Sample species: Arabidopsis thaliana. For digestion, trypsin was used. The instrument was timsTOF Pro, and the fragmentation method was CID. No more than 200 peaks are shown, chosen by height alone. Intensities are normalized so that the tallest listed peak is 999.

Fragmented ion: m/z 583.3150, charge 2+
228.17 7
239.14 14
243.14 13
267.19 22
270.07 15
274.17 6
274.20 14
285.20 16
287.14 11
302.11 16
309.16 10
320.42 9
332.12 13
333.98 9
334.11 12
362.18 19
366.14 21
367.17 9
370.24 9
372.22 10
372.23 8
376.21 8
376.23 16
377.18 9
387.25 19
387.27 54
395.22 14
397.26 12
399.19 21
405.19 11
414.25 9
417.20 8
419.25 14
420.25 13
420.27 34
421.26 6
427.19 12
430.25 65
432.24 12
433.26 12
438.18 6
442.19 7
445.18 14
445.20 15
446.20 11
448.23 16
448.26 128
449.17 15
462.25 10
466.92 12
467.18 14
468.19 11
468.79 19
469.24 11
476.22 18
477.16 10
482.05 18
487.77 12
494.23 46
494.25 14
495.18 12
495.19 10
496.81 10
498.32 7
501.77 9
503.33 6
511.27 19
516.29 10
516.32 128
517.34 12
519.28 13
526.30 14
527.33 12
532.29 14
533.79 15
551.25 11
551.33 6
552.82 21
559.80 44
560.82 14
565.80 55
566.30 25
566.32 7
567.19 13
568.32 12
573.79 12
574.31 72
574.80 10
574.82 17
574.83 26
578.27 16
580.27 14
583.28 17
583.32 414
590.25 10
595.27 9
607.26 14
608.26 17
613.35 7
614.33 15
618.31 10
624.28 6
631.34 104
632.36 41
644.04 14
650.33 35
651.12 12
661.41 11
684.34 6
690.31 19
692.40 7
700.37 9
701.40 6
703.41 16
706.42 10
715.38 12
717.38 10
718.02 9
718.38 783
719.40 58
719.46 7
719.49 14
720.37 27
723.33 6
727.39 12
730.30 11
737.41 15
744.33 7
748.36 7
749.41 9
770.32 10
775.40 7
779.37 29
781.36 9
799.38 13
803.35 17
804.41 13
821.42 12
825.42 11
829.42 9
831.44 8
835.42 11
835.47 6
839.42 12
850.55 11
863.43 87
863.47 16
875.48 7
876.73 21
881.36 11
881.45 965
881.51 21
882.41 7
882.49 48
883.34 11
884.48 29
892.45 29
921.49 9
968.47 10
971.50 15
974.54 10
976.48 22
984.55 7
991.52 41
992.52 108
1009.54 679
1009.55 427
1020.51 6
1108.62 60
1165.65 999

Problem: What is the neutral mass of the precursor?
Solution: That works out to 1164.615 Da: (m/z − 1.00728) × 2.

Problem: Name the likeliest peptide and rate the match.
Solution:
  GVKYSDEIVR	near certain

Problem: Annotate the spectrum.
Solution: 881.45 -> y7 | 718.38 -> y6 | 1009.54 -> y8 | 583.32 -> parent++ | 448.26 -> b4 | 516.32 -> y4 | 992.52 -> y8-NH3 | 631.34 -> y5 | 863.43 -> y7-H2O | 574.31 -> parent-H2O++ | 430.25 -> b4-H2O | 1108.62 -> y9 | 387.27 -> y3 | 494.23 -> int. KYSD | 991.52 -> b9 | 650.33 -> b6 | 779.37 -> b7 | 892.45 -> b8 | 267.19 -> b3-H2O | 574.82 -> parent-H2O++ M+1 | 614.33 -> y5-NH3 | 243.14 -> int. EI | 495.18 -> int. YSDE | 700.37 -> y6-H2O | 370.24 -> y3-NH3 | 228.17 -> int. VK

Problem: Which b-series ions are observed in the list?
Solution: b4, b6, b7, b8 and b9.